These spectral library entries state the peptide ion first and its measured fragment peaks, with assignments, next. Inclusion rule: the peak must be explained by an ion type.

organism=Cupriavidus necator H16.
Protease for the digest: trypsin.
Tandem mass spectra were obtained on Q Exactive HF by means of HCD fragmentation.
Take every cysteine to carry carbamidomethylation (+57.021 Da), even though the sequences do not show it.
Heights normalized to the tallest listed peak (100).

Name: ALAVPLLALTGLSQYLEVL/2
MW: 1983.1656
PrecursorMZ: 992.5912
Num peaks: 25
157.134 12 a2
185.129 31 b2
201.124 11 int LS
211.144 12 int PL
216.098 8 int SQ
229.119 8 int EV
231.170 17 y2
243.134 16 int LE
249.160 6 int YL-CO
256.165 100 b3
277.155 6 int YL
324.228 12 int PLL
327.239 32 a4
342.203 10 y3-H2O
355.234 37 b4
379.161 7 int SQY
395.264 12 int PLLA
406.197 11 int YLE
508.350 9 int PLLAL
565.372 7 b6
678.453 16 b7
749.493 14 b8
862.576 7 b9
963.619 8 b10
1133.729 8 b12
Confidence in the match: 0.99

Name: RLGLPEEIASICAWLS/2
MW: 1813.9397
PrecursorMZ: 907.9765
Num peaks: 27
133.043 10 imm C(cam)
159.092 100 imm W
201.124 15 y2-H2O
227.103 12 int PE
232.075 13 int CA
258.124 14 int AW
272.176 15 int WL-CO
300.171 15 int WL
356.145 15 int PEE
418.154 18 int CAW
440.298 15 b4
490.283 9 b9^2+
524.793 14 b10-H2O^2+
533.799 10 b10^2+
581.335 21 b11-H2O^2+
795.437 14 b7
798.914 18 b14^2+
979.559 23 b9
1048.581 13 b10-H2O
1066.591 16 b10
1151.681 12 a11
1179.676 33 b11
1339.707 12 b12
1382.749 17 a13
1410.741 68 b13
1596.823 9 b14
1597.829 12 b14 isotope
Confidence in the match: 0.99